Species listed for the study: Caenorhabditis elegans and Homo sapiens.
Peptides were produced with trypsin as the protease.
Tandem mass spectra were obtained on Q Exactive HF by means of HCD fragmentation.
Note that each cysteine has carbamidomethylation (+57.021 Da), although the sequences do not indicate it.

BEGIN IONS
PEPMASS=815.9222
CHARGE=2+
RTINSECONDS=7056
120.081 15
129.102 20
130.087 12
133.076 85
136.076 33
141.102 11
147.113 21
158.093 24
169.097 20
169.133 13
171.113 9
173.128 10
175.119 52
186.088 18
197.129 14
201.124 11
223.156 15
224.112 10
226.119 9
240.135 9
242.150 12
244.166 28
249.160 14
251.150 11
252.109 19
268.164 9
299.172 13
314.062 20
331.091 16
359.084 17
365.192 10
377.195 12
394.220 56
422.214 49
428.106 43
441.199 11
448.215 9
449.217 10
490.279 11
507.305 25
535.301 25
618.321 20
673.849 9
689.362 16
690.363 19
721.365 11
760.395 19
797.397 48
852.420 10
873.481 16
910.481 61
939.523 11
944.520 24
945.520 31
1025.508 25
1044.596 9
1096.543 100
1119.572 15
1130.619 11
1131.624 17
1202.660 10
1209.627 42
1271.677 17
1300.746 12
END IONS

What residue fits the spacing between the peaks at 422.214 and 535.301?
They sit 113.087 apart, and that matches leucine or isoleucine (L/I) (residue mass 113.084).

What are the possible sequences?
GLNHIADLPFSQYR
Estimated probability: 0.99

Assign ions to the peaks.
* 120.081 = immonium F
* 136.076 = immonium Y
* 158.093 = y1-17
* 171.113 = b2
* 175.119 = y1
* 365.192 = int. LNH
* 394.220 = a4
* 422.214 = b4
* 449.217 = y3-17
* 507.305 = a5
* 535.301 = b5
* 673.849 = y11^2
* 721.365 = b7
* 797.397 = y6
* 910.481 = y7
* 1025.508 = y8
* 1096.543 = y9
* 1209.627 = y10

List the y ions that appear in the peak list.
y1, y6, y7, y8, y9, y10 and y11.

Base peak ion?
m/z 1096.543 = y9; the last 9 residues (ADLPFSQYR), charge 1+.

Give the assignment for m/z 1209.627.
It is y10 at m/z 1209.627: the last 10 residues (IADLPFSQYR), charge 1+.